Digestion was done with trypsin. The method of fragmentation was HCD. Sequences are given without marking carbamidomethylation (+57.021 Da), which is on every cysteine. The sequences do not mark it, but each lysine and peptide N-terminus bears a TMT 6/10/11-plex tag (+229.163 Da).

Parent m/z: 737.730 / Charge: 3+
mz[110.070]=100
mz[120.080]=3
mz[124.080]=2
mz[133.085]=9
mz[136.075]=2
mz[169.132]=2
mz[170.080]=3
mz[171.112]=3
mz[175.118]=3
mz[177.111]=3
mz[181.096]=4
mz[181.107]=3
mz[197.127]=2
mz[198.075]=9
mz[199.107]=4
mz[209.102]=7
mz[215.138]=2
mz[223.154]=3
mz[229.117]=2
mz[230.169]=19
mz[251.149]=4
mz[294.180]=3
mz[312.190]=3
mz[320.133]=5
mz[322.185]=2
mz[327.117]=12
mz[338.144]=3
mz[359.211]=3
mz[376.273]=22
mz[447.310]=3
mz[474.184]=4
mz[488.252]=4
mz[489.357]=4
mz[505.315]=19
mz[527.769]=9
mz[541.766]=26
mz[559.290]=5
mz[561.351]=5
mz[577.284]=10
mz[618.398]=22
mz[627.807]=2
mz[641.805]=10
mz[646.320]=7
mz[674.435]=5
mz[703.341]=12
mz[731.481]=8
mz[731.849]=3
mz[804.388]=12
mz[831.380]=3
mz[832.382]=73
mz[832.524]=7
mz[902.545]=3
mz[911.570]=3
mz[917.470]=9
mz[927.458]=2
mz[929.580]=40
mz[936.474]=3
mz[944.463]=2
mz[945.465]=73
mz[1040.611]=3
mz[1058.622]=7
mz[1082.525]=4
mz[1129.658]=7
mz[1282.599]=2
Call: EEASGELHAEPTIIEK - confident
Elemental formula: C91[13C]8H161N21[15N]2O33; Explained intensity: 86%; Order taken from the database: none
Annotation:
- immonium H, 110.070
- PT-CO internal, 171.112
- PT-H2O internal, 181.096
- HA-CO internal, 181.107
- TI-H2O internal, 197.127
- PT internal, 199.107
- HA internal, 209.102
- TI internal, 215.138
- LH-CO internal, 223.154
- whole tag, 230.169
- LH internal, 251.149
- PTI-H2O internal, 294.180
- PTI internal, 312.190
- HAE-H2O internal, 320.133
- LHA internal, 322.185
- HAE internal, 338.144
- b1, 359.211
- y1, 376.273
- b2, 488.252
- y2, 505.315
- b8 2+, 541.766
- b3, 559.290
- b9 2+, 577.284
- y3, 618.398
- b10 2+, 641.805
- b4, 646.320
- b5, 703.341
- y4, 731.481
- b12-H2O 2+, 731.849
- a6, 804.388
- b6, 832.382
- y5, 832.524
- y6-H2O, 911.570
- a7, 917.470
- b7-H2O, 927.458
- y6, 929.580
- b7, 945.465
- y7-H2O, 1040.611
- y7, 1058.622
- b8, 1082.525
- y8, 1129.658
- b10, 1282.599